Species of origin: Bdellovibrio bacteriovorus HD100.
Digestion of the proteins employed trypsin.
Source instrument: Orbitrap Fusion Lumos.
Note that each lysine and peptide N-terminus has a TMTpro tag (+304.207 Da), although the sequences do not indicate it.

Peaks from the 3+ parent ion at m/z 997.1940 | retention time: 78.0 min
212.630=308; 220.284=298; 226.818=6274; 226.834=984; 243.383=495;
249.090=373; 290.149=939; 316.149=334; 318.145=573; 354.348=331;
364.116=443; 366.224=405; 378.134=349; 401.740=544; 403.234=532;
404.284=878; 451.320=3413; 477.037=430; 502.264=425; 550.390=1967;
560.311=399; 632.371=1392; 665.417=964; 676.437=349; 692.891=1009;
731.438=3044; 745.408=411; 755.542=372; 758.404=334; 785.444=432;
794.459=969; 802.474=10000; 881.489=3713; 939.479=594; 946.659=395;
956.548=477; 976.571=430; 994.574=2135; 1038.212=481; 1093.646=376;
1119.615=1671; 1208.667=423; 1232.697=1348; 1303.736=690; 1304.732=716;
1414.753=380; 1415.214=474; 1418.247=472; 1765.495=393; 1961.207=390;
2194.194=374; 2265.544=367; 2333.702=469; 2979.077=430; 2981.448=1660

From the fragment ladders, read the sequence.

In neutral form, the 3+ precursor at m/z 997.1940 has a mass of 2988.560 Da.

The y ladder begins at 19.018 (water plus a proton) and is read from the C-terminus:
y1 451.320: +432.302 = K(+304.21)
y2 550.390: +99.070 = V
y3 665.417: +115.027 = D
y4 794.459: +129.042 = E
y5 881.489: +87.030 = S
y6 994.574: +113.085 = L/I
y7 1093.646: +99.072 = V
y8 1208.667: +115.021 = D
Difference between MH+ and the last y ion: 1780.90 = a gap, left open

Start at 1.007 (a proton) and follow the b series from the N-terminus:
b1 404.284: +403.277 = V with the terminal +304.21
b3 632.371: +228.087 = a gap, perhaps M + P, or N + N
b4 731.438: +99.067 = V
b5 802.474: +71.036 = A
b7 956.548: +154.074 = a gap, perhaps G + P
b8 1119.615: +163.067 = Y
b9 1232.697: +113.082 = L/I
b10 1303.736: +71.039 = A

Between the cleavages of b 1303.736 and y 1208.667, by the precursor mass: 478.17 = a gap, left open

Partial sequence: V<gap 228.087>VA<gap 154.074>YLA<gap 478.17>DVLSEDVK. L is written for L/I.

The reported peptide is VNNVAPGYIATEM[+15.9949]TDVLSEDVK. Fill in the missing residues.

228.087: NN, 228.086 by calculation
154.074: PG, 154.074 by calculation
478.17: TEM[+15.9949]T, 478.173 by calculation
Its calculated mass is 2988.561 Da, and the precursor gives 2988.560.

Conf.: very high
Labelled peaks:
y1: 451.320
y2: 550.390
y3: 665.417
y4: 794.459
y5: 881.489
y6: 994.574
y7: 1093.646
y8: 1208.667
b1: 404.284
b3: 632.371
b4: 731.438
b5: 802.474
b7: 956.548
b8: 1119.615
b9: 1232.697
b10: 1303.736
y6-H2O: 976.571
b5-NH3: 785.444
internal M[+15.9949]T: 249.090
internal TDV: 316.149
internal PGY: 318.145
internal M[+15.9949]TD: 364.116
internal TEM[+15.9949]: 378.134
internal PGYIA: 502.264
b10+i: 1304.732